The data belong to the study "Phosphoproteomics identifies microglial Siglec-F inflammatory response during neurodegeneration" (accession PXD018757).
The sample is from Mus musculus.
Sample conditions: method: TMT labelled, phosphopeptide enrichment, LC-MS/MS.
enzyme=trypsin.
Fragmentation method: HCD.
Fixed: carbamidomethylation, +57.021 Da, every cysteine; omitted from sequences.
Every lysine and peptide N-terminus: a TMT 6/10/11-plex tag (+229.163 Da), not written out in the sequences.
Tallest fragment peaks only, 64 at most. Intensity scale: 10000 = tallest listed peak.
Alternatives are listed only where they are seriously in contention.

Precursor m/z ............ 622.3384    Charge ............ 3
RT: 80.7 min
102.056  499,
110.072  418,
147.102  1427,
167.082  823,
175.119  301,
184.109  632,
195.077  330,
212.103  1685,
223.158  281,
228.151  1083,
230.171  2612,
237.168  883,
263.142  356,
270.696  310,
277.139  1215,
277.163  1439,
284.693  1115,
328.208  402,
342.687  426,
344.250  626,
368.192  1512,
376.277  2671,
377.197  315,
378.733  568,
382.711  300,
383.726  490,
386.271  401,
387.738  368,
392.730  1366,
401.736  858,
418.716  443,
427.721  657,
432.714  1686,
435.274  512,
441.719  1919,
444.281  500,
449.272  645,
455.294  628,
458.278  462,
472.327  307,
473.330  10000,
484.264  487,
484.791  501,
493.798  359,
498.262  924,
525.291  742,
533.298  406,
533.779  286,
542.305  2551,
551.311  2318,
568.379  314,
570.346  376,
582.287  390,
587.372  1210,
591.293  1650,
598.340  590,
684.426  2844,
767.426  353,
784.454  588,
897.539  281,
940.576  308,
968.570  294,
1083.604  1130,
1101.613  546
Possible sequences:
* RS[Phospho]LSELADPNPK	high
Modified residues: phosphorylation on S2; Chemical formula: C72[13C]8H136N19[15N]2O27P; Monoisotopic mass: 1863.9861 Da; Organism: Mus musculus
Explained peaks:
376.277: y1+
473.330: y2+
237.168: y2++
587.372: y3+
684.426: y4+
386.271: b1+
277.139: b2++
377.197: b4++
441.719: b5++
498.262: b6++
533.779: b7++
591.293: b8++
570.346: y3-NH3+
455.294: b2-H3PO4+
228.151: b2-H3PO4++
568.379: b3-H3PO4+
284.693: b3-H3PO4++
328.208: b4-H3PO4++
368.192: b4-H2O++
784.454: b5-H3PO4+
392.730: b5-H3PO4++
432.714: b5-H2O++
897.539: b6-H3PO4+
449.272: b6-H3PO4++
968.570: b7-H3PO4+
484.791: b7-H3PO4++
1083.604: b8-H3PO4+
542.305: b8-H3PO4++
582.287: b8-H2O++
184.109: PN-CO internal
212.103: PN internal
102.056: imm. E
230.171: whole tag